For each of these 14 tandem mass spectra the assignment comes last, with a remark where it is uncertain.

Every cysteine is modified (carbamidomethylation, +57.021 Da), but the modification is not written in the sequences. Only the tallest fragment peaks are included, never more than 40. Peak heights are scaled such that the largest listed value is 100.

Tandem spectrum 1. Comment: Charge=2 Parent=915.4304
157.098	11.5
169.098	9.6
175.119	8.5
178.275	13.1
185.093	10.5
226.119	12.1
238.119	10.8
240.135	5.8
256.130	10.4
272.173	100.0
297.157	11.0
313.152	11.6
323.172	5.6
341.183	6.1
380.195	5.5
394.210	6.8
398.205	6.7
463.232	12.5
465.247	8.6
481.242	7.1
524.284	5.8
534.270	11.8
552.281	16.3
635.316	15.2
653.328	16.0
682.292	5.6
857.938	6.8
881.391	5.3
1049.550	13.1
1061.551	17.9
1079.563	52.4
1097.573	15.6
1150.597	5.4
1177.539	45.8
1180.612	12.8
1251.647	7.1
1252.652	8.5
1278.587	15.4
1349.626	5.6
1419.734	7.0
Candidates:
* SPAGPAATPAQAQAAST(+79.97)PR | probable, 85%
* SPAGPAATPAQAQAAS(+79.97)TPR | outside chance, 15%
Modifications: phosphorylation on T17 | Elemental formula: C73H121N24O29P | Precursor mass error: -0.4 ppm | Intensity explained: 86%
Peaks accounted for under the best match: 157.098 a2+ | 169.098 internal-PA | 175.119 y1+ | 185.093 b2+ | 226.119 internal-PAG | 238.119 b3-H2O+ | 240.135 internal-PAA | 256.130 b3+ | 272.173 y2+ | 297.157 internal-PAQ | 313.152 b4+ | 323.172 internal-PAGP | 341.183 internal-PAAT | 394.210 internal-PAGPA | 398.205 internal-TPAQ | 463.232 b6-H2O+ | 465.247 internal-PAGPAA | 481.242 b6+ | 524.284 a7+ | 534.270 b7-H2O+ | 552.281 b7+ | 635.316 b8-H2O+ | 653.328 b8+ | 682.292 y6+ | 881.391 y8+ | 1079.563 y11-H3PO4+ | 1177.539 y11+ | 1180.612 y12-H3PO4+ | 1251.647 y13-H3PO4+ | 1252.652 y13-H3PO4+ M+1 | 1278.587 y12+ | 1349.626 y13+ | 1419.734 y15-H3PO4+

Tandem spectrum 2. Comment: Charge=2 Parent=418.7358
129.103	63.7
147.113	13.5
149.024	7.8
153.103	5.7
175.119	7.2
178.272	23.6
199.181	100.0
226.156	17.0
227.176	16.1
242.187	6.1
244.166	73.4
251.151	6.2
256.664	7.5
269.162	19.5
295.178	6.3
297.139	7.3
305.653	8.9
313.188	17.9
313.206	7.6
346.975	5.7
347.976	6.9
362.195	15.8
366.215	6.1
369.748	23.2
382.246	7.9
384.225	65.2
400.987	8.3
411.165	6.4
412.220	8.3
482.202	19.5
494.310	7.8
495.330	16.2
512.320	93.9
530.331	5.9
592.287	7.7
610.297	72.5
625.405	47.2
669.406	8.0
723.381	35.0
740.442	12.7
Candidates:
* LIKPGT(+79.97)K | secure, 99%
Modifications: phosphorylation on T6 | Elemental formula: C35H66N9O12P | Precursor mass error: +0.2 ppm | Intensity explained: 70%
Peaks accounted for: 129.103 y1-H2O+ | 147.113 y1+ | 199.181 a2+ | 226.156 internal-KP | 227.176 b2+ | 242.187 internal-IK | 256.664 y5-H3PO4++ | 297.139 y5-NH3++ | 305.653 y5++ | 313.206 y6-H3PO4++ | 362.195 y6++ | 369.748 p-H3PO4++ | 384.225 y4-H3PO4+ | 482.202 y4+ | 512.320 y5-H3PO4+ | 592.287 y5-H2O+ | 610.297 y5+ | 625.405 y6-H3PO4+ | 723.381 y6+

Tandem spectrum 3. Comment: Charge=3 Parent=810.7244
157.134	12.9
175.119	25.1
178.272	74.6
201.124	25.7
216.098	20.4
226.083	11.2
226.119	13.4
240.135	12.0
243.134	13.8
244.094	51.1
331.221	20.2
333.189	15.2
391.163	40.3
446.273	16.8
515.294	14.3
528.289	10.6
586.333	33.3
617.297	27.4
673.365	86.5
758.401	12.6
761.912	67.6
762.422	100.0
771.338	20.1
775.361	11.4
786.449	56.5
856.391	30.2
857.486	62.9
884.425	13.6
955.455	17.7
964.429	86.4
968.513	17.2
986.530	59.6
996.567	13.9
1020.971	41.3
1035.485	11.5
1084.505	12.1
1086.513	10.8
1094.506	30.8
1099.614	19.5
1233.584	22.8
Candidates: unassigned

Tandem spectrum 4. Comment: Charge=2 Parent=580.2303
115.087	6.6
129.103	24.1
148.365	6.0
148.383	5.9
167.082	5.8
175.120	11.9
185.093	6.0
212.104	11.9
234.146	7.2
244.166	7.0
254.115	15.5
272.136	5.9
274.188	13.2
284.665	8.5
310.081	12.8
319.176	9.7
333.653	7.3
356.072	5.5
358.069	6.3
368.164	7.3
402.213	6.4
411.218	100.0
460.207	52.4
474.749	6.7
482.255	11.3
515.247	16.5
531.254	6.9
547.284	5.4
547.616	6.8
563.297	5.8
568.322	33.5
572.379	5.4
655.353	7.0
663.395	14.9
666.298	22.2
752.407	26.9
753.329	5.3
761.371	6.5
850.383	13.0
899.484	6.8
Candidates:
* AAS(+79.97)PSPQS(+79.97)VR | secure, 99%
Modifications: phosphorylation on S3 and phosphorylation on S8 | Elemental formula: C41H72N14O21P2 | Precursor mass error: -1.0 ppm | Intensity explained: 46%
Peaks accounted for: 115.087 a2+ | 167.082 internal-PS-H2O | 175.120 y1+ | 185.093 internal-PS | 212.104 b3-H3PO4+ | 274.188 y2+ | 284.665 y5-H3PO4++ | 310.081 b3+ | 333.653 y5++ | 368.164 y6-H2O++ | 460.207 y8-H3PO4++ | 568.322 y5-H3PO4+ | 655.353 y6-H3PO4+ | 666.298 y5+ | 752.407 y7-H3PO4+ | 753.329 y6+ | 850.383 y7+

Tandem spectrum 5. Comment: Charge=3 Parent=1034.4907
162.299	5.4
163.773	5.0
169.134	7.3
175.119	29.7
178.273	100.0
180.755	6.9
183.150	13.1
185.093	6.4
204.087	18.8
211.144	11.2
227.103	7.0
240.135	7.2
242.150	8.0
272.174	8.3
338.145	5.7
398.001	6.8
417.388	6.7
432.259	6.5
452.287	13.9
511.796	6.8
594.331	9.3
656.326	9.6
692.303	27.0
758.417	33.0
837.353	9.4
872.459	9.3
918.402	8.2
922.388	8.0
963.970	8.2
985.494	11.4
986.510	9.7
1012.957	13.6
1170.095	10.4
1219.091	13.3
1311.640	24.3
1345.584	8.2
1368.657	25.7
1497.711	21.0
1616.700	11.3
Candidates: unassigned

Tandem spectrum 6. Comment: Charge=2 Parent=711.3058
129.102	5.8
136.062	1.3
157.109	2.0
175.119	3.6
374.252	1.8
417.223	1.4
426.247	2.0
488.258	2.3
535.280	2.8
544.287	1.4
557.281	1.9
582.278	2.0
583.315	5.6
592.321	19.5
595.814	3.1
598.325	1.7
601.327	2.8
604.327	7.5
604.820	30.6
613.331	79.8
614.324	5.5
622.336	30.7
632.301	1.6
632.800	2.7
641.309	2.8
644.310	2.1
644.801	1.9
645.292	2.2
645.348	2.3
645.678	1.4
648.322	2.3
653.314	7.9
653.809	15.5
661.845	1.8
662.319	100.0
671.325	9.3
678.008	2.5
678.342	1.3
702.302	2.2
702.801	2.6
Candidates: not identified

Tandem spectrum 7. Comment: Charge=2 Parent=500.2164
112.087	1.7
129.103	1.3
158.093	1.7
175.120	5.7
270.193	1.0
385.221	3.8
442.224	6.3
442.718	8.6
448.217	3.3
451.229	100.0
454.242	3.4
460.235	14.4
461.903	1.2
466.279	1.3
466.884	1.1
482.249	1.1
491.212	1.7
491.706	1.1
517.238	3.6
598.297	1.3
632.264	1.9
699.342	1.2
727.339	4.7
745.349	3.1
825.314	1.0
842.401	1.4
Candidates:
* RLDS(+79.97)SGER | secure, 98%
Modifications: phosphorylation on S4 | Elemental formula: C35H63N14O18P | Precursor mass error: +0.0 ppm | Intensity explained: 79%
Peaks accounted for: 112.087 R-NH3 immonium | 158.093 y1-NH3+ | 175.120 y1+ | 270.193 b2+ | 385.221 b3+ | 448.217 y4+ | 451.229 p-H3PO4++ | 454.242 b4-H3PO4+ | 491.212 p-H2O++ | 491.706 p-NH3++ | 517.238 y5-H3PO4+ | 598.297 b6-H3PO4+ | 632.264 y6-H3PO4+ | 727.339 b7-H3PO4+ | 745.349 y7-H3PO4+ | 825.314 b7+

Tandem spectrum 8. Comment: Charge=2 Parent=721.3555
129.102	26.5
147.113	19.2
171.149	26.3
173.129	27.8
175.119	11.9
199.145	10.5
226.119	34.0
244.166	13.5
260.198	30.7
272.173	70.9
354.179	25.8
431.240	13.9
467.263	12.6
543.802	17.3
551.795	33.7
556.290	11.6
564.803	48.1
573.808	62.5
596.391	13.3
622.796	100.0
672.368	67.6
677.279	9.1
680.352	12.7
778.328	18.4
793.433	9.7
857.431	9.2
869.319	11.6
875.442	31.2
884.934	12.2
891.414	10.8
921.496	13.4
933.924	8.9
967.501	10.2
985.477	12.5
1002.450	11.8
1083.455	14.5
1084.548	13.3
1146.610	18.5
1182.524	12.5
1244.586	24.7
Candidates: unknown

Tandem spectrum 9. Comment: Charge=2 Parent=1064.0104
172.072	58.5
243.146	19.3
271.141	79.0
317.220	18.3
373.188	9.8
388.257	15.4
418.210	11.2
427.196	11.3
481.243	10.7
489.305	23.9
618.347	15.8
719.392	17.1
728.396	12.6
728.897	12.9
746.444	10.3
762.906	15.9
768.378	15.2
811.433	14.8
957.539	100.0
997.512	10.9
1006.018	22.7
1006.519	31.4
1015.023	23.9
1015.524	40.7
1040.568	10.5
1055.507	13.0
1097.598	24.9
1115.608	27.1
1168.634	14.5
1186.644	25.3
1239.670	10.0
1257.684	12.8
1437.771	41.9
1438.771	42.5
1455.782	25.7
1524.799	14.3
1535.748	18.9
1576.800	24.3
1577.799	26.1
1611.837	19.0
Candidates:
* GNVFSSPT(+79.97)AAGTPNKETAGLK | favoured, 80%
* GNVFSS(+79.97)PTAAGTPNKETAGLK | outside chance, 10%
* GNVFSSPTAAGT(+79.97)PNKETAGLK | outside chance, 5%
Peaks accounted for under the best match: 172.072 b2+ | 243.146 a3+ | 271.141 b3+ | 317.220 y3+ | 388.257 y4+ | 418.210 b4+ | 489.305 y5+ | 618.347 y6+ | 719.392 y15-H3PO4++ | 746.444 y7+ | 762.906 y16-H3PO4++ | 768.378 y15++ | 957.539 y9+ | 1015.023 p-H3PO4++ | 1015.524 p-H3PO4++ M+1 | 1040.568 y10-H2O+ | 1055.507 p-NH3++ | 1097.598 y11-H2O+ | 1115.608 y11+ | 1168.634 y12-H2O+ | 1186.644 y12+ | 1239.670 y13-H2O+ | 1257.684 y13+ | 1437.771 y15-H3PO4+ | 1438.771 y15-H3PO4+ M+1 | 1524.799 y16-H3PO4+ | 1535.748 y15+ | 1611.837 y17-H3PO4+

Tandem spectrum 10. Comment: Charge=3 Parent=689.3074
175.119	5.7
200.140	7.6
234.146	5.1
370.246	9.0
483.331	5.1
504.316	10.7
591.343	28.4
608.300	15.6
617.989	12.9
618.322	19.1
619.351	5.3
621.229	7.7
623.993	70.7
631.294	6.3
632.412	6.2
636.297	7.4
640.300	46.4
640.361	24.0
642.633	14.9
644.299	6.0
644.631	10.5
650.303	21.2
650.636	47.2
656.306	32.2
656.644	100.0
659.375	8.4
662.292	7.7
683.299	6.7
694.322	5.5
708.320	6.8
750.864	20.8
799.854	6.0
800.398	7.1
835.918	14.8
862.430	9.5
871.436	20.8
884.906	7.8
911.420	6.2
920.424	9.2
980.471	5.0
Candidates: unidentified

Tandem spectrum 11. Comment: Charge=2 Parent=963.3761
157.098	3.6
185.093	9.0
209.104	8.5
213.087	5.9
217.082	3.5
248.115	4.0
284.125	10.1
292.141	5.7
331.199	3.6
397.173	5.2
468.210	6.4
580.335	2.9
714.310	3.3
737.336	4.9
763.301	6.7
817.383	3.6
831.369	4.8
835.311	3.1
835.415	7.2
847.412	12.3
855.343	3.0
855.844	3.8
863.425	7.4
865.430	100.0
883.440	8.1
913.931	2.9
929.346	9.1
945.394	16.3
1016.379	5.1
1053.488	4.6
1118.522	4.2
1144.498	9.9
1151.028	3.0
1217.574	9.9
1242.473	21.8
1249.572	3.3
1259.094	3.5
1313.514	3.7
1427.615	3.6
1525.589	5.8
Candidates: unidentified

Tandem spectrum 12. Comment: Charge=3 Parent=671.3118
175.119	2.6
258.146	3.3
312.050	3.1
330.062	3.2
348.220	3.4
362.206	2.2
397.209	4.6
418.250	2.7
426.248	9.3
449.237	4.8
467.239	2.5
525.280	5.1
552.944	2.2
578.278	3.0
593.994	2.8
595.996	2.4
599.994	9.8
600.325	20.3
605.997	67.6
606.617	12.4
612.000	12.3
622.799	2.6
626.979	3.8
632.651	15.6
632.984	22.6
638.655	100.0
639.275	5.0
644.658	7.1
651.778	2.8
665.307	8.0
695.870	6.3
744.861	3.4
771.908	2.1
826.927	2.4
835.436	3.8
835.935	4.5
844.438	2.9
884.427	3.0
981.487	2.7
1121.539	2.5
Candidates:
* RLSS(+79.97)LRAS(+79.97)TSKSESSQK | favoured, 70%
* RLS(+79.97)SLRAS(+79.97)TSKSESSQK | outside chance, 20%
Peaks accounted for under the best match: 258.146 y2-NH3+ | 348.220 b6-H3PO4++ | 362.206 y3+ | 397.209 b6++ | 426.248 b4-H3PO4+ | 449.237 y4+ | 467.239 b8-H3PO4++ | 578.278 y5+ | 638.655 p-H3PO4+++ | 665.307 y6+ | 695.870 y13-H3PO4++ | 744.861 y13++ | 884.427 b16-H3PO4++ | 981.487 y9+ | 1121.539 b10-H3PO4+

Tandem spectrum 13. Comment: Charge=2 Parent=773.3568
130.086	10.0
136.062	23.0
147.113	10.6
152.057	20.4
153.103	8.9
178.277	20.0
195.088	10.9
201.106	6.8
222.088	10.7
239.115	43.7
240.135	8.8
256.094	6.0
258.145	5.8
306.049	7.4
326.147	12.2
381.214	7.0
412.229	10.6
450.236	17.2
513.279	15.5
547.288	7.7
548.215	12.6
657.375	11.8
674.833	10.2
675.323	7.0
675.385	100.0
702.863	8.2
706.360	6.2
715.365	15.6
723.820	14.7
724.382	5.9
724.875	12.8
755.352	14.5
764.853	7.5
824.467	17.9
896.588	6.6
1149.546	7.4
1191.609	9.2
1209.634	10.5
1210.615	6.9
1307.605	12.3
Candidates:
* THSAGTS(+79.97)PTITHQK | probable, 85%
* THSAGT(+79.97)SPTITHQK | outside chance, 10%
Modifications: phosphorylation on S7 | Elemental formula: C61H101N20O25P | Precursor mass error: +0.4 ppm | Intensity explained: 28%
Peaks accounted for under the best match: 130.086 y1-NH3+ | 147.113 y1+ | 239.115 b2+ | 258.145 y2-NH3+ | 326.147 b3+ | 412.229 y3+ | 513.279 y4+ | 764.853 p-NH3++ | 824.467 y7+ | 1209.634 y12-H3PO4+ | 1307.605 y12+

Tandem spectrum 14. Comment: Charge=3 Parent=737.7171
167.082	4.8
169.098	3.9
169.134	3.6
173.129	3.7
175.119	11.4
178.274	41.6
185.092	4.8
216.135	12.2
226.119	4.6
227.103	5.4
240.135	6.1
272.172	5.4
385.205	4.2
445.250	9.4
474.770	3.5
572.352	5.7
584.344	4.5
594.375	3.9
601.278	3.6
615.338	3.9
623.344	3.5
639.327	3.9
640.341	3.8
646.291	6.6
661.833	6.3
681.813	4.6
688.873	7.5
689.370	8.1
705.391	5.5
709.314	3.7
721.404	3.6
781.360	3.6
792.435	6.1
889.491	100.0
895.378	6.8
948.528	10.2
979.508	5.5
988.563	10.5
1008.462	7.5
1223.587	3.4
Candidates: no reliable match

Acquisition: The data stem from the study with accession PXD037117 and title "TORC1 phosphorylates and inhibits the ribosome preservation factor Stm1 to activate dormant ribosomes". Species in the dataset: Saccharomyces cerevisiae and Homo sapiens. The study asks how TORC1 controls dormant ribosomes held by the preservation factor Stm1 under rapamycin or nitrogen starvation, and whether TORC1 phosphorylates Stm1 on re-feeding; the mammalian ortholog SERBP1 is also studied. Source instrument: Orbitrap Fusion Lumos.